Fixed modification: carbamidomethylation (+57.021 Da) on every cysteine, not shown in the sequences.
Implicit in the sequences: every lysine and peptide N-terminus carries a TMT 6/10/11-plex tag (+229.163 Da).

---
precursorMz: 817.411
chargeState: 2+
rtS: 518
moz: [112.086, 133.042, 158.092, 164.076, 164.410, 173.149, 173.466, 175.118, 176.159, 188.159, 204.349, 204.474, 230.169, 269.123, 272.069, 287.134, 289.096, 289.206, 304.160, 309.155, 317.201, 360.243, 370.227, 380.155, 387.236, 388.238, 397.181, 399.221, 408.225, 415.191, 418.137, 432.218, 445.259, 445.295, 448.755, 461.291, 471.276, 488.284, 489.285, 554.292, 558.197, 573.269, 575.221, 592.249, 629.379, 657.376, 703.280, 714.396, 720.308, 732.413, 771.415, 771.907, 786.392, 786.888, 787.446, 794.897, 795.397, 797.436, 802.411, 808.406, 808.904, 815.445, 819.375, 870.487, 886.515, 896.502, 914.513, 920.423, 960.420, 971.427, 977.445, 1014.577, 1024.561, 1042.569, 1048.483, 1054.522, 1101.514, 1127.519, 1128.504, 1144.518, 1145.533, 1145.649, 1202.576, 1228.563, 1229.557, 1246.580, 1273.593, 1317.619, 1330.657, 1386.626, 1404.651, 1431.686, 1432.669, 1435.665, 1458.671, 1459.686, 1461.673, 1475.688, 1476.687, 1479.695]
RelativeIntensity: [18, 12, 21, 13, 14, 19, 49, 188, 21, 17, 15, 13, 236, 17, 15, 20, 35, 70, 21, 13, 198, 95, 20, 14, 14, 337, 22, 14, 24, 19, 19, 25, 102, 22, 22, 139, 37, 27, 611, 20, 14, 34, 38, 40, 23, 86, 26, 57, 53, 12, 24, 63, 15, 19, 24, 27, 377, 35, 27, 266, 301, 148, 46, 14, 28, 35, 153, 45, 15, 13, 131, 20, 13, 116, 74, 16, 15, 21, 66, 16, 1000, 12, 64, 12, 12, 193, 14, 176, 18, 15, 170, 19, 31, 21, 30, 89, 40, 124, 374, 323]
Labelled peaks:
175.12 y1 +R
304.16 y2 +E
432.22 y3 +Q
592.25 y4 +C
720.31 y5 +Q
819.38 y6 +V
920.42 y7 +T
977.45 y8 +G
1048.48 y9 +A
1145.53 y10 +P
573.27 y10^2
1246.58 y11 +T
1317.62 y12 +A
317.20 b1 +S
388.24 b2 +A
489.29 b3 +T
657.38 b5 +PA
714.40 b6 +G
815.45 b7 +T
914.51 b8 +V
1042.57 b9 +Q
1330.66 b11 +CQ
158.09 y1-NH3
287.13 y2-NH3
415.19 y3-NH3
575.22 y4-NH3
703.28 y5-NH3
960.42 y8-NH3
1127.52 y10-H2O
1128.50 y10-NH3
1228.56 y11-H2O
1229.56 y11-NH3
370.23 b2-H2O
471.28 b3-H2O
797.44 b7-H2O
896.50 b8-H2O
1024.56 b9-H2O
289.21 a1
360.24 a2
461.29 a3
629.38 a5
787.45 a7
886.52 a8
1014.58 a9
808.41 precursor-H2O^2
289.10 internal QC
418.14 internal CQE
554.29 internal PAGTVQ
112.09 Imm-R-NH3
133.04 Imm-C(cam)
230.17 whole tag
808.90 precursor-H2O^2 iso1
ID: SATPAGTVQCQER
Confidence: firm
Mods: only the fixed ones
Molecular formula: C63[13C]4H113N20[15N]O24S
Intensity explained: 69%
Backbone bonds with an ion: 12 of 12
Precursor neutral mass: 1632.807 Da

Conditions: Sample source (organism): Thermochaetoides thermophila. Conditions of this sample: strain: CGMCC 3.17990; material: mycelium; medium: CCM medium; time: 3 days growth; temperature: 30, 50 and 55 °C mixed in one TMT set; fraction: 11. The digesting enzyme was trypsin. Spectra from Q Exactive Plus, fragmentation method HCD.